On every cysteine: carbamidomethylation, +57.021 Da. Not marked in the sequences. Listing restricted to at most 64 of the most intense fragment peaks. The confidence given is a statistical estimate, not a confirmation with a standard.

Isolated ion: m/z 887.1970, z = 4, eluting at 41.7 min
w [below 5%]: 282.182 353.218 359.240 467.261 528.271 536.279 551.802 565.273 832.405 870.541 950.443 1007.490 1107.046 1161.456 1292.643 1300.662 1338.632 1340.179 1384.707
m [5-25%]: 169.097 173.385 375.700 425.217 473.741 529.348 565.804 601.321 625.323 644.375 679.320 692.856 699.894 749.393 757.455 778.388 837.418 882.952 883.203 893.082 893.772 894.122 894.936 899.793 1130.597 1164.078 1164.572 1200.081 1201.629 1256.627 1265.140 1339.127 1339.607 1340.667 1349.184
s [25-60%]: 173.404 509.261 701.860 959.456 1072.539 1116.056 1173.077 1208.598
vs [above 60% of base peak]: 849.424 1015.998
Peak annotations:
- 359.240: y3 +LAR
- 529.348: y5 +AV
- 644.375: y6 +D
- 757.455: y7 +L
- 870.541: y8 +L
- 699.894: y12^2
- 837.418: y14^2 +CD
- 894.936: y15^2 +D
- 959.456: y16^2 +E
- 1015.998: y17^2 +L
- 1072.539: y18^2 +I
- 1116.056: y19^2 +S
- 1173.077: y20^2 +N
- 1208.598: y21^2 +A
- 1265.140: y22^2 +L
- 1300.662: y23^2 +A
- 1349.184: y24^2 +P
- 899.793: y24^3
- 1384.707: y25^2 +A
- 565.273: b5
- 679.320: b6 +N
- 778.388: b7 +V
- 849.424: b8 +A
- 425.217: b8^2
- 473.741: b9^2 +P
- 509.261: b10^2 +A
- 1130.597: b11 +L
- 565.804: b11^2
- 1201.629: b12 +A
- 601.321: b12^2
- 701.860: b14^2 +NS
- 1338.632: b24^2
- 950.443: y16-H2O^2
- 1007.490: y17-NH3^2
- 1107.046: y19-H2O^2
- 1164.078: y20-H2O^2
- 1164.572: y20-NH3^2
- 1200.081: y21-NH3^2
- 1256.627: y22-NH3^2
- 1340.179: y24-H2O^2
- 1340.667: y24-NH3^2
- 832.405: b8-NH3
- 692.856: b14-H2O^2
- 749.393: b15-H2O^2
- 882.952: precursor-NH3^4
- 169.097: internal AP
- 282.182: internal PAL
- 353.218: internal APAL
- 467.261: internal PALAN
- 883.203: precursor-NH3^4 iso1
- 1339.127: b24^2 iso1
Call: NLAHENVAPALANSILEDCDERNELLDAVLAR
P(correct): 99%
Competing matches: n/a
PTMs: only the fixed ones
Formula: C149H245N45O53S
Calculated mass: 3544.7580 Da
Intensity explained: 88%
Cleavages seen: 20 of 31
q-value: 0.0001
From protein: SEC-C motif protein (FEAC_18260, A0A0D8FU32)
Residues: 301-332
Organism: Ferrimicrobium acidiphilum

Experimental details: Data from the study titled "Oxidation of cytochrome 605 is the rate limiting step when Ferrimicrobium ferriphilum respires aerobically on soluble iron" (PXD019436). The specimen is from Ferrimicrobium acidiphilum DSM 19497. Conditions of this sample: run type: fraction series; strain: DSM 19497; material: cells; fraction: basic reverse phase fraction 11. enzyme=trypsin. Data were collected with HCD fragmentation on Orbitrap Fusion.